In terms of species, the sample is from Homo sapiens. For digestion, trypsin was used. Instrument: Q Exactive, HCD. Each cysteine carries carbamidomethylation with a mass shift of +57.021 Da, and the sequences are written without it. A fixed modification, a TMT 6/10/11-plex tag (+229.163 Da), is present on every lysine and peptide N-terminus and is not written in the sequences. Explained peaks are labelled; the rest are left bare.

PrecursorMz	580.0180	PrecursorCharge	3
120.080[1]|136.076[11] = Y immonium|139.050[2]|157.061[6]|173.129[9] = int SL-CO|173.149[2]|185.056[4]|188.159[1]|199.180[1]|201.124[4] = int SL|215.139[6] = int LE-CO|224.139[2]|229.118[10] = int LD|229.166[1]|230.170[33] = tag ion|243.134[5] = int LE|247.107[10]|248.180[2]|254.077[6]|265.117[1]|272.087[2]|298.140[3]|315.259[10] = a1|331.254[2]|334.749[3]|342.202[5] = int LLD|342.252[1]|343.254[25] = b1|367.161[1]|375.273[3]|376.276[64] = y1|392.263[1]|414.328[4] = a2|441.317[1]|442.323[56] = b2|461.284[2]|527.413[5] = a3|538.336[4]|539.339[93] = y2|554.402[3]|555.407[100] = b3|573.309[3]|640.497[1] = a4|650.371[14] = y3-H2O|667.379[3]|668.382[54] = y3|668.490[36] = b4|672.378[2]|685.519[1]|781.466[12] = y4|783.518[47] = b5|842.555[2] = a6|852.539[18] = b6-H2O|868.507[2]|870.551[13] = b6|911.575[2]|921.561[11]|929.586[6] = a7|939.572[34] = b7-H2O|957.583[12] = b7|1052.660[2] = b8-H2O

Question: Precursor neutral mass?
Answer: Take the m/z, subtract 1.00728, multiply what remains by 3, and you get 1737.032 Da.

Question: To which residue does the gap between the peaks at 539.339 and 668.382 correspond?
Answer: The interval measures 129.043 and matches glutamate (E), residue mass 129.043.

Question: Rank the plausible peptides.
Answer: IVLLDSSLEYK
Certainty: 99%

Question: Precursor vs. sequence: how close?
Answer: Since the calculated m/z is 580.0183, the error works out to -0.5 ppm.

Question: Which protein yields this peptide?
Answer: T-complex protein 1 subunit gamma (CCT3, P49368), residues 238 to 248.